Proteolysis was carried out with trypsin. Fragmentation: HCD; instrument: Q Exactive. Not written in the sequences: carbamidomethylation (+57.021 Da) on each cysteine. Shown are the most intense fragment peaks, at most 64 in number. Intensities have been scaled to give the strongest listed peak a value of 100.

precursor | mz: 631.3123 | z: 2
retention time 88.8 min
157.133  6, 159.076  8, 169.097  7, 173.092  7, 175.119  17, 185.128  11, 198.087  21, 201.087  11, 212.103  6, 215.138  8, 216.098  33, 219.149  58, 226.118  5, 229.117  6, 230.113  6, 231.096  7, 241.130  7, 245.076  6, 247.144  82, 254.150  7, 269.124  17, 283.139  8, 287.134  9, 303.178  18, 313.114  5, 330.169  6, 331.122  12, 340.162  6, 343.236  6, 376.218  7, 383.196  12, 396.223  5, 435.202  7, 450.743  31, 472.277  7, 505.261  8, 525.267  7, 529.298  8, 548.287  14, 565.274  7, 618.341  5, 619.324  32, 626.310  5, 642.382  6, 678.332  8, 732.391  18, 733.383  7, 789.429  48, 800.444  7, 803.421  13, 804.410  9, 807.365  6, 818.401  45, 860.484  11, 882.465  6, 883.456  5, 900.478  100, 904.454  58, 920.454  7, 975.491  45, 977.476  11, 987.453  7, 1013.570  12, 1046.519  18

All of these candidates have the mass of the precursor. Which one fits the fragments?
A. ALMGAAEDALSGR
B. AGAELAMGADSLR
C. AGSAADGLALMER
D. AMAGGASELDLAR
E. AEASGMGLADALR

Option C: AGSAADGLALMER. Matched b and y fragment ions: 3 for A, 1 for B, 9 for C, 2 for D and 2 for E.

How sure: secure, 99%
Assigned peaks: y1 (175.119); b3-18 (198.087); SAA-18 internal (212.103); b3 (216.098); SAA internal (230.113); b4-18 (269.124); b4 (287.134); b5-18 (340.162); y3 (435.202); y4 (548.287); y5 (619.324); y7 (789.429); y8 (904.454); y9 (975.491)